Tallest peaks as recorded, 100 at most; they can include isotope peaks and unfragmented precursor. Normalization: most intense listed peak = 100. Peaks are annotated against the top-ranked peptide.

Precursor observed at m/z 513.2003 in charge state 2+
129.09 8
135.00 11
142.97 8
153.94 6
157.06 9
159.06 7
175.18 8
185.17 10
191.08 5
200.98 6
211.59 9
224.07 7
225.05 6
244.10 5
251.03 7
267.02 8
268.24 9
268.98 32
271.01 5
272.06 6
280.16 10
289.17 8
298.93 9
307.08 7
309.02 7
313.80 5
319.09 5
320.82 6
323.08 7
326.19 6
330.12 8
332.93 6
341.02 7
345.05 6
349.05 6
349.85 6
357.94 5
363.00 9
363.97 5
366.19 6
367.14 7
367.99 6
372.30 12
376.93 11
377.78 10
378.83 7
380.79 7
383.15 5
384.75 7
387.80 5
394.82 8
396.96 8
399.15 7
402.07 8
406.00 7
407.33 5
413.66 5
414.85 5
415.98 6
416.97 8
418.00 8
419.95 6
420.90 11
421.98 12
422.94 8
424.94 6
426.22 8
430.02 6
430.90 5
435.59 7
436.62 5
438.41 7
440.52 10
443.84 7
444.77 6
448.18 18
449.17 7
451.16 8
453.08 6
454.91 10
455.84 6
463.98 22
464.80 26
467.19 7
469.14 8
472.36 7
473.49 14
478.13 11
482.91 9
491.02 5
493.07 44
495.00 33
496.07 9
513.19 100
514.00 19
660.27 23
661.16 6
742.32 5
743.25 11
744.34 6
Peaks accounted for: no assignments
Sequence: not identified
Neutral mass: 1024.386 Da

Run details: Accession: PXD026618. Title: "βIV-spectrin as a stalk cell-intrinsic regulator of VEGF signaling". Species sampled: Mus musculus. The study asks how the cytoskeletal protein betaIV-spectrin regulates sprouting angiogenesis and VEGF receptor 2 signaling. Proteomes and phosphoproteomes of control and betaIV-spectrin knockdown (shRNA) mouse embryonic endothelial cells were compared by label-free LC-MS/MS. Experimental condition: material: endothelial cells; extract: phosphopeptide enrichment, Fe-NTA. Mass spectrometer used: Orbitrap Fusion Lumos. Fragment tolerance: 0.5 m/z.